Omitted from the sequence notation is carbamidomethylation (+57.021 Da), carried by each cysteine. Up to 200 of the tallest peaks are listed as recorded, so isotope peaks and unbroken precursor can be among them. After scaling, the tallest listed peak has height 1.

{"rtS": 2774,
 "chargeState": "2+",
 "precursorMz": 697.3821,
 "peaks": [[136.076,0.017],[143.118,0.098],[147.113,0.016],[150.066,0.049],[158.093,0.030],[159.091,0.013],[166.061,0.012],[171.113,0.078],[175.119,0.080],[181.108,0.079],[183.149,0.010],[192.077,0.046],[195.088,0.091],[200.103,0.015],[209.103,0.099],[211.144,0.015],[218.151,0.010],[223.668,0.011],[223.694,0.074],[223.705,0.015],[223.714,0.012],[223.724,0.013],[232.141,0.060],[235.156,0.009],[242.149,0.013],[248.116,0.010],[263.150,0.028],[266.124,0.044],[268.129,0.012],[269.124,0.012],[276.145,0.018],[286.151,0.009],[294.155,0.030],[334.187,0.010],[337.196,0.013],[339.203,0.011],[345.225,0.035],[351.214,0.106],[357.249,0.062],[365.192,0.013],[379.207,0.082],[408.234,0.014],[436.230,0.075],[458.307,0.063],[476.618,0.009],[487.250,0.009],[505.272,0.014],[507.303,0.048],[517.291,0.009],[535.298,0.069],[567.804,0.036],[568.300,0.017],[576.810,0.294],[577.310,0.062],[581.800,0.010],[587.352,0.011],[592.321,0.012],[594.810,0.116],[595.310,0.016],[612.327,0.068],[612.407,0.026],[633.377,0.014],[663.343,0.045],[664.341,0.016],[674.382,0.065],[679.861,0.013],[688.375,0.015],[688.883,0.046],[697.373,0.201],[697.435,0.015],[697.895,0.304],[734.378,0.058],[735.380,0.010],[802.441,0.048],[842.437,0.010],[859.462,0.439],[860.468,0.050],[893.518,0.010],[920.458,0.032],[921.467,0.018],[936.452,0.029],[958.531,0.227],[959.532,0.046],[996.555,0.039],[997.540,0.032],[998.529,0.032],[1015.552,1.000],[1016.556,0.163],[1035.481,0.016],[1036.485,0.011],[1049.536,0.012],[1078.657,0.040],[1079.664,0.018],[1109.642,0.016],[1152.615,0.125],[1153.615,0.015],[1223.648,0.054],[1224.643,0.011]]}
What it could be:
1) GIAHGVGQSEILGR, probability 0.99
Elemental formula: C59H100N20O19
Monoisotopic mass: 1392.7474 Da
Bond coverage: 12 of 13
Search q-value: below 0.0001
From protein: DNA damage-inducible protein 1 (KK1_020481, A0A151UAI5)
Species: Cajanus cajan
Neutral mass: 1392.750 Da
Stretches of unproven order: G1-I2
Ions assigned:
ion	m/z
a2	143.12
y1-NH3	158.09
b2	171.11
y1	175.12
int(AH-CO)	181.11
int(HG)	195.09
int(AH)	209.10
y2	232.14
b3	242.15
int(AHG)	266.12
int(HGV)	294.16
y3	345.23
a4	351.21
int(AHGV)	365.19
b4	379.21
a5	408.23
b5	436.23
y4	458.31
a6	507.30
b6-H2O	517.29
b6	535.30
y11-H2O(2+)	567.80
y11(2+)	576.81
y11(2+) isotope	577.31
y5	587.35
b7	592.32
y12(2+)	612.33
y6	674.38
parent-H2O(2+)	688.38
y7	802.44
y8-NH3	842.44
y8	859.46
y8 isotope	860.47
b10	936.45
y9	958.53
y9 isotope	959.53
y10-H2O	997.54
y10-NH3	998.53
y10	1015.55
y10 isotope	1016.56
b11	1049.54
y11	1152.62
y11 isotope	1153.62
y12	1223.65
y12 isotope	1224.64

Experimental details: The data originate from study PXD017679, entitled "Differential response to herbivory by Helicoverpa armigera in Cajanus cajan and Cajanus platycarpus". The sample material stems from Cajanus cajan. Sample conditions: material: leaf. For digestion, trypsin was used. Which instrument? Q Exactive HF.